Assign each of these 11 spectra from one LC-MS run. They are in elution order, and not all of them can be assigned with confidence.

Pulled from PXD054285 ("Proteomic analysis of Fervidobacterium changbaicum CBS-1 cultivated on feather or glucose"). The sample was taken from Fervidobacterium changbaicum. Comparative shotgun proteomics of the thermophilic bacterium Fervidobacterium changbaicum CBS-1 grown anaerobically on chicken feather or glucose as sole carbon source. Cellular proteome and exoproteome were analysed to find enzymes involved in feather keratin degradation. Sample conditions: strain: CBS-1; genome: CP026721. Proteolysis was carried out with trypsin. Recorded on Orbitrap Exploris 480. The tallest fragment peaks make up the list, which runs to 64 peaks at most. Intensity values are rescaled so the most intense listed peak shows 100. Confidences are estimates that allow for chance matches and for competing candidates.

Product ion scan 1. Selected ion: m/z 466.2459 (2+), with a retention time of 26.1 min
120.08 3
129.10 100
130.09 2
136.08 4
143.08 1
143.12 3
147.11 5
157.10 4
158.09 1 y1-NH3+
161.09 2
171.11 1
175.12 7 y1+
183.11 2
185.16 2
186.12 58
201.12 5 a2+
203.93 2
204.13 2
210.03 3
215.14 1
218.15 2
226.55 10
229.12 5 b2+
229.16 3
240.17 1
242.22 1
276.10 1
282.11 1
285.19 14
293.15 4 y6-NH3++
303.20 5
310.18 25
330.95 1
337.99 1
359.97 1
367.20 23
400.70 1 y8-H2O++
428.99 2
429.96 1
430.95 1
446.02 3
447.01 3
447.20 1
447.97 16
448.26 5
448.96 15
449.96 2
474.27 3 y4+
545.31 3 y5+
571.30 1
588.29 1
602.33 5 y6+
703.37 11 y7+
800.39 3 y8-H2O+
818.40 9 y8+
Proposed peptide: IDTGAGLER
Confidence: 90%
Explained intensity: 15%
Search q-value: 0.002
Observed mass: 930.477 Da

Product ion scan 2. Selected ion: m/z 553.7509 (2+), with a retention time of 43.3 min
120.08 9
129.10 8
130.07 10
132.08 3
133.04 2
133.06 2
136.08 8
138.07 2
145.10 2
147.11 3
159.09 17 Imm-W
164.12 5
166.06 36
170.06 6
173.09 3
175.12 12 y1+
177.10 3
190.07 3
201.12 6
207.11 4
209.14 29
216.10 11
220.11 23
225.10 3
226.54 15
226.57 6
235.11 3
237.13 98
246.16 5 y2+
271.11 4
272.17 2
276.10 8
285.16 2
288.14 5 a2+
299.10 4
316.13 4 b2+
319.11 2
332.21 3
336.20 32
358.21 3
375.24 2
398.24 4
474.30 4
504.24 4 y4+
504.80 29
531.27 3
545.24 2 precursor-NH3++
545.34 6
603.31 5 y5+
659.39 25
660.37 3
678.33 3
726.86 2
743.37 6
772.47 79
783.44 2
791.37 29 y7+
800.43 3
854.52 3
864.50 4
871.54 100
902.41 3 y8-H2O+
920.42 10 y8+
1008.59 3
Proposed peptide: WEGMVEEAR
Confidence: 90%
Explained intensity: 13%
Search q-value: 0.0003
Observed mass: 1105.487 Da

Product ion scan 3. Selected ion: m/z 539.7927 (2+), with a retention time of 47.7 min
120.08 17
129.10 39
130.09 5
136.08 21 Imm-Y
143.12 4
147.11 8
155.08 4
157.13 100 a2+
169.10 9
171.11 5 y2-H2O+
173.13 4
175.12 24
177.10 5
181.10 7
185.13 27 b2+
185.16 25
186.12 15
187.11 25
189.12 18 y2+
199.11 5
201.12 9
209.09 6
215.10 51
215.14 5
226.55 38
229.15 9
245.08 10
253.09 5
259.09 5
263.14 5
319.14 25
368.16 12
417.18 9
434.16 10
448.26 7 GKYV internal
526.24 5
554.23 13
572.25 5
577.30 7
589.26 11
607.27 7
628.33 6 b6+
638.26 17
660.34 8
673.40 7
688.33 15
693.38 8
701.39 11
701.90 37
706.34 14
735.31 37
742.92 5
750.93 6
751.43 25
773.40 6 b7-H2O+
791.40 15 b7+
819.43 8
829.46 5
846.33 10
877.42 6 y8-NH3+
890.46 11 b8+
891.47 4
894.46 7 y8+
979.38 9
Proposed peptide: AIEEGKYVIG
Confidence: 40%
Other candidates: something unlisted (60%)
Observed mass: 1077.571 Da

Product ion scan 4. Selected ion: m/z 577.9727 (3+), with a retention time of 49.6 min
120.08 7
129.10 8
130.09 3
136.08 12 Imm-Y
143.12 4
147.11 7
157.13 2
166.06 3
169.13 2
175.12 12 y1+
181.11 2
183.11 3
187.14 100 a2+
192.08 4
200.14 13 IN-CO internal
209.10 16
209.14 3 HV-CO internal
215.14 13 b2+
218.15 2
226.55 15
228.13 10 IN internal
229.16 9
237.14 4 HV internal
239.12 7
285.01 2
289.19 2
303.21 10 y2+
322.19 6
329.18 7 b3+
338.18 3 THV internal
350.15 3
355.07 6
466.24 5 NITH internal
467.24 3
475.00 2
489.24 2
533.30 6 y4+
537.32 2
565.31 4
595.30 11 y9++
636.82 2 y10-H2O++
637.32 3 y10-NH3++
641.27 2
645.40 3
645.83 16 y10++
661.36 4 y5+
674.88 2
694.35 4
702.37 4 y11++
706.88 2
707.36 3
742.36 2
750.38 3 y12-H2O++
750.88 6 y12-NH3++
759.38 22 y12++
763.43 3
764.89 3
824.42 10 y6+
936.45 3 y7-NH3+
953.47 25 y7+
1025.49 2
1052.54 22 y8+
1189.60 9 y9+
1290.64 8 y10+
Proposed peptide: TINITHVEYQTEKR
Confidence: 99%
Explained intensity: 70%
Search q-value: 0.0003
Observed mass: 1730.896 Da

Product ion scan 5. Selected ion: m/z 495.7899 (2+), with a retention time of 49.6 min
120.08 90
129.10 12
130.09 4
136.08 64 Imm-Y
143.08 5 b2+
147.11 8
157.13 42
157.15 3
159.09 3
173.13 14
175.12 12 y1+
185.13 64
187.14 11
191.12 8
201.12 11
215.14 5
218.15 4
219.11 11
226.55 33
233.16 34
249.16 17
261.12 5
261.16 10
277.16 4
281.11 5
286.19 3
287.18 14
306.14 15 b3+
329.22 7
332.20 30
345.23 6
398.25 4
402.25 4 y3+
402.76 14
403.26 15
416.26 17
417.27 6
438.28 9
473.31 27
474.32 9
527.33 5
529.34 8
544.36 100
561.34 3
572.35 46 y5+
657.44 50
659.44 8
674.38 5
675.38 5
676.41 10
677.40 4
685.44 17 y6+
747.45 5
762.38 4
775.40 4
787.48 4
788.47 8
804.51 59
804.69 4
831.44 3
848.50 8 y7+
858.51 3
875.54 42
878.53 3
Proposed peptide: AAYIVAINR
Confidence: 65%
Other candidates: something unlisted (35%)
Observed mass: 989.565 Da

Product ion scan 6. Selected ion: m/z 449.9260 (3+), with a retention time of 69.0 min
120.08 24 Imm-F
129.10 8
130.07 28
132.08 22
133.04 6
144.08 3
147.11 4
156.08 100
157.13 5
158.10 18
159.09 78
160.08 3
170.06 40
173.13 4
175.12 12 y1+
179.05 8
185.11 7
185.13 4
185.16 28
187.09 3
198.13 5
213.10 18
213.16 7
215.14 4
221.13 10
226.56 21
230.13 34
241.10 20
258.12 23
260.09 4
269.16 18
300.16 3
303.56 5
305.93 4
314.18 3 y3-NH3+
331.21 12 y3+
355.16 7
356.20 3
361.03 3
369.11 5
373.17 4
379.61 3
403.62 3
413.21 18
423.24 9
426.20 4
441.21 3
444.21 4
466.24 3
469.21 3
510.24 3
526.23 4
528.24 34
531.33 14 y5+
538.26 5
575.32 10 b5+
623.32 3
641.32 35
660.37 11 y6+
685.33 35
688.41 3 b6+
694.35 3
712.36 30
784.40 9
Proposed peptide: KDIAFIESLGVR
Confidence: 75%
Other candidates: something unlisted (25%)
Observed mass: 1346.756 Da

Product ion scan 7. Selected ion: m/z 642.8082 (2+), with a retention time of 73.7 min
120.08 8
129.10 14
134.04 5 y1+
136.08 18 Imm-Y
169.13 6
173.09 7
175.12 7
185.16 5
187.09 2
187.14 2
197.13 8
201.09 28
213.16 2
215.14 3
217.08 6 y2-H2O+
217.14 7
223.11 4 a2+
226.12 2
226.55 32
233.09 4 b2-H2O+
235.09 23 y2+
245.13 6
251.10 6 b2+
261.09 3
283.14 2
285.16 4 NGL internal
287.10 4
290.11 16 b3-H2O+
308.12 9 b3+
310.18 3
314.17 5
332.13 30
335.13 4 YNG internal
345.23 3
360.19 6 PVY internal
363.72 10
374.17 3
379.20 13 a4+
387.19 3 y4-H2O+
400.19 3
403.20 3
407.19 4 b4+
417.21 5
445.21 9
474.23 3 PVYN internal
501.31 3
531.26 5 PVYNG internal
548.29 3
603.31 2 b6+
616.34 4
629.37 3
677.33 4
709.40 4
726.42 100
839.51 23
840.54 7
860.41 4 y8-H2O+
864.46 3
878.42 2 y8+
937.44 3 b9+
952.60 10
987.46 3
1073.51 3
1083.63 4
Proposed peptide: YSGVPVYNGLTD
Confidence: 99%
Explained intensity: 27%
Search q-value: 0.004
Observed mass: 1283.602 Da

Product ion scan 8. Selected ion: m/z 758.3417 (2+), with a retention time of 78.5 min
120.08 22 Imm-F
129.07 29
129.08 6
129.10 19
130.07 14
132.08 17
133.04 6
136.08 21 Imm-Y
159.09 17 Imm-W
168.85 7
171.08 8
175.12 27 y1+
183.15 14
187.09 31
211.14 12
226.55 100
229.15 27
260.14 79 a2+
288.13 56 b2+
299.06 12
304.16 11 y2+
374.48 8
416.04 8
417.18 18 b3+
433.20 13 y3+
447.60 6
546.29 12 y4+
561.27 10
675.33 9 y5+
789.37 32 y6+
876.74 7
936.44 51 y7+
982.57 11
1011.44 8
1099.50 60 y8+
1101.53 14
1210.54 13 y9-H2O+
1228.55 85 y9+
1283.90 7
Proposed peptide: TWEYFNELEER
Confidence: 99%
Explained intensity: 58%
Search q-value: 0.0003
Observed mass: 1514.669 Da

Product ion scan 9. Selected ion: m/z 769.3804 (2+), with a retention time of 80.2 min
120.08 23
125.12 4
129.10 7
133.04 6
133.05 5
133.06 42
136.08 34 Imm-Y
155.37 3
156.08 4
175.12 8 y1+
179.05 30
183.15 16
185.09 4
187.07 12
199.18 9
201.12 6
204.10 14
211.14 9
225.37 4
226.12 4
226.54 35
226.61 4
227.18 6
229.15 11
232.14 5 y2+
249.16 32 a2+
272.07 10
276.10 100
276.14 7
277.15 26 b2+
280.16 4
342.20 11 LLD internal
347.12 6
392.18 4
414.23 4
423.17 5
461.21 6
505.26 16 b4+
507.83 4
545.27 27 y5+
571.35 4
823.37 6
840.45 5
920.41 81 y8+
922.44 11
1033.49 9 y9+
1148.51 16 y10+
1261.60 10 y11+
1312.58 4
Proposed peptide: YLLDIPYDSPEGR
Confidence: 99%
Explained intensity: 39%
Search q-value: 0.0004
Observed mass: 1536.746 Da

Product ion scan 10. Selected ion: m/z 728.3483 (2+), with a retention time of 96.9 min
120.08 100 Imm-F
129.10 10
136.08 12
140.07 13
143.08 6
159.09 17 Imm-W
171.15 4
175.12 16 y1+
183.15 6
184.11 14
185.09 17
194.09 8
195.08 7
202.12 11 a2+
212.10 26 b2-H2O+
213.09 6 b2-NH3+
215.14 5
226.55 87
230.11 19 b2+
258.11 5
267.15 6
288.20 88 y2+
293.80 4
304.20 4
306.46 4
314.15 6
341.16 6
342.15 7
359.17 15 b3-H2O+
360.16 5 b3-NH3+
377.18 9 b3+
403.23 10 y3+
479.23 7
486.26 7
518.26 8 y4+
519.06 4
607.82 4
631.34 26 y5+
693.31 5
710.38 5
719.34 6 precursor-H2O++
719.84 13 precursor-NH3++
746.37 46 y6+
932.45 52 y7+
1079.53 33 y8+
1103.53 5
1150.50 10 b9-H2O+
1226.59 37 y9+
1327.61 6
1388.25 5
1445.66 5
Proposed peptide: QTFFWDIDDIR
Confidence: 99%
Explained intensity: 66%
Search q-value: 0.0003
Observed mass: 1454.682 Da

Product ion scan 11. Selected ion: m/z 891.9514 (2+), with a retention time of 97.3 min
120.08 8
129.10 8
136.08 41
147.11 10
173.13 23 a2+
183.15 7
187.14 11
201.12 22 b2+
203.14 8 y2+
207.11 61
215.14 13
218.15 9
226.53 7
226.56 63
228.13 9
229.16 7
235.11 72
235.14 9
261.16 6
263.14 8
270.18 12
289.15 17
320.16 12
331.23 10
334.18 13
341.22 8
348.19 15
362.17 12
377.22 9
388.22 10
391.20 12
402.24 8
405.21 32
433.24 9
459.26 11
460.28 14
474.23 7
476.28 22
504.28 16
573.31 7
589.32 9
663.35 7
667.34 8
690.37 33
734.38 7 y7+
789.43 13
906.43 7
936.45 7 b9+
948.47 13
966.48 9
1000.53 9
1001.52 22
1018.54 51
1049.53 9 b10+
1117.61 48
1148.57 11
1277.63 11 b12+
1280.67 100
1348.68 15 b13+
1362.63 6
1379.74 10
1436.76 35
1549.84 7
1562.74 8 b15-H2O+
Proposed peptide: SILEGDPHSIVEAMTIA
Confidence: 70%
Other candidates: something unlisted (30%)
Observed mass: 1781.888 Da